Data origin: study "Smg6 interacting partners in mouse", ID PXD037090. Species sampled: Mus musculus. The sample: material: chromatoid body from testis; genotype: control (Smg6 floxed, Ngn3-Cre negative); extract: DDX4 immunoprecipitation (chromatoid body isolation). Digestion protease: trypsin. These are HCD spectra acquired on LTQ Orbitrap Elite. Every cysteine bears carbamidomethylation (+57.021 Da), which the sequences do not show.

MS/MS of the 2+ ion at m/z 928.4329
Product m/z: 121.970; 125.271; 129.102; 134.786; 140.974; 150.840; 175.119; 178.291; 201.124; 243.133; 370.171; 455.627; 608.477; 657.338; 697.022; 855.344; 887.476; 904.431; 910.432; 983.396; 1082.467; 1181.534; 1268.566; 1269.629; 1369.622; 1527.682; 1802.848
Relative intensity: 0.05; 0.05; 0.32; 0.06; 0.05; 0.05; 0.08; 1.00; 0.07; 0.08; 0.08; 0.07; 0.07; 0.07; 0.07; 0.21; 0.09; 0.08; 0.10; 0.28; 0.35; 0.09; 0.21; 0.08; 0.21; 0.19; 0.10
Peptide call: VTQGTTSVVQSFNRGDC, 0.99
Calculated monoisotopic mass: 1854.8530 Da; Precursor mass error: -1.0 ppm; Intensity explained: 39%; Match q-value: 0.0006; Observed mass: 1854.851 Da
Peaks accounted for:
855.344,y7
983.396,y8
1082.467,y9
1181.534,y10
1268.566,y11
1369.622,y12
1527.682,y14
201.124,b2